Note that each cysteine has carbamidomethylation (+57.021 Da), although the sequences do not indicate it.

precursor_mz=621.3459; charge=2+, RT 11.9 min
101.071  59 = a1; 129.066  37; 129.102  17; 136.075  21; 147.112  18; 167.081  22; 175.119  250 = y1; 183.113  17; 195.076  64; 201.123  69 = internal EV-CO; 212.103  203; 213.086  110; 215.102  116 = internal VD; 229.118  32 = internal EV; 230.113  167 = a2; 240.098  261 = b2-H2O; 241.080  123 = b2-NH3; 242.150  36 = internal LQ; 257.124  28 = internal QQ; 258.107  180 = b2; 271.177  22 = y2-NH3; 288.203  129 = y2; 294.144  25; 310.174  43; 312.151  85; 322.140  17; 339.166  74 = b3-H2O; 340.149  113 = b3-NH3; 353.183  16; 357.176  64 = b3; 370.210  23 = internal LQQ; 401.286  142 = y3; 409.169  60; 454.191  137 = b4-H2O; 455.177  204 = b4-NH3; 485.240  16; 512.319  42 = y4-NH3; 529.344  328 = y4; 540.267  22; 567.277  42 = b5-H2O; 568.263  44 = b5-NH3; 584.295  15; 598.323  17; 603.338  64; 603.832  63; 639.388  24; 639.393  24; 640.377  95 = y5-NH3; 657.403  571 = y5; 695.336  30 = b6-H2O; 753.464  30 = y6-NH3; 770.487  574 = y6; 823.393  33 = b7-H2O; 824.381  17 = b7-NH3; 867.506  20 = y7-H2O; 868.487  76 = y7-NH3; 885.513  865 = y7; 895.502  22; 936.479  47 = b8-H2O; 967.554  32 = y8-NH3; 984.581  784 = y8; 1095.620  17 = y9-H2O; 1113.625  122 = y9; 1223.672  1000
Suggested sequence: QEVDLQQLIR
Assignment confidence: secure, 99%
Modifications: none
Chemical formula: C53H92N16O18
Error: -0.2 ppm
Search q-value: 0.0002

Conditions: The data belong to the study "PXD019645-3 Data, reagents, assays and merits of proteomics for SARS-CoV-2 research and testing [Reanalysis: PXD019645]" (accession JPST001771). Experimental condition: material: cells. The peptides come from proteins digested with trypsin. Mass spectrometer: Orbitrap Fusion Lumos.